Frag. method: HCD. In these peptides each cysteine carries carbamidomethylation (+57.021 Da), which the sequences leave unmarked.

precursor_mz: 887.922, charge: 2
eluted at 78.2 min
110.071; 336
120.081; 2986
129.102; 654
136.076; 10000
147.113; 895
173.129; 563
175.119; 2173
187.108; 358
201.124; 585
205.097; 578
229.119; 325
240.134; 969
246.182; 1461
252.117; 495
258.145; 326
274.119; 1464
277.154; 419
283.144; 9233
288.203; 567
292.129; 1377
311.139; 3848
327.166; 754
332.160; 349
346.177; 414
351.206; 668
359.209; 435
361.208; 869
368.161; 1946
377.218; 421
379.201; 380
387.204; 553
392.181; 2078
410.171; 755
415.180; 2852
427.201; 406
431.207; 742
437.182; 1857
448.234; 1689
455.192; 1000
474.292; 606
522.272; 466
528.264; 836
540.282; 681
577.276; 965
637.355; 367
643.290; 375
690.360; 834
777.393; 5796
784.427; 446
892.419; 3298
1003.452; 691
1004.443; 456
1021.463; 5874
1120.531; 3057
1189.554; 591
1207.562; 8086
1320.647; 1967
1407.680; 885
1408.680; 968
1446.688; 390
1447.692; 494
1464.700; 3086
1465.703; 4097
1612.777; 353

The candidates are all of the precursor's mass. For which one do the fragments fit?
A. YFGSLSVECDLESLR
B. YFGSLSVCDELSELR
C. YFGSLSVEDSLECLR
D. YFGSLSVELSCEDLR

Best fit: C
Counting the matched b and y ions gives 12 for A, 11 for B, 16 for C and 12 for D.

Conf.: 0.99
Interpreted peaks: [(136.076, "immonium Y"), (283.144, "a2"), (1207.562, "y10"), (1021.463, "y8"), (777.393, "y6"), (1465.703, "y13 iso1"), (311.139, "b2"), (892.419, "y7"), (1464.700, "y13"), (1120.531, "y9"), (120.081, "immonium F"), (175.119, "y1"), (1320.647, "y11"), (368.161, "b3"), (437.182, "b4-H2O"), (448.234, "y3"), (274.119, "internal FGS-H2O"), (292.129, "internal FGS"), (455.192, "b4"), (240.134, "internal GSL-H2O"), (1408.680, "y12 iso1"), (577.276, "y4"), (1407.680, "y12"), (690.360, "y5"), (431.207, "y3-NH3"), (1003.452, "y8-H2O"), (1189.554, "y10-H2O"), (201.124, "internal SL"), (205.097, "internal FG"), (288.203, "y2"), (173.129, "internal SL-CO"), (1447.692, "y13-H2O iso1"), (1004.443, "y8-NH3"), (427.201, "a4"), (1446.688, "y13-H2O"), (187.108, "internal SV"), (258.145, "internal GSL"), (229.119, "internal VE")]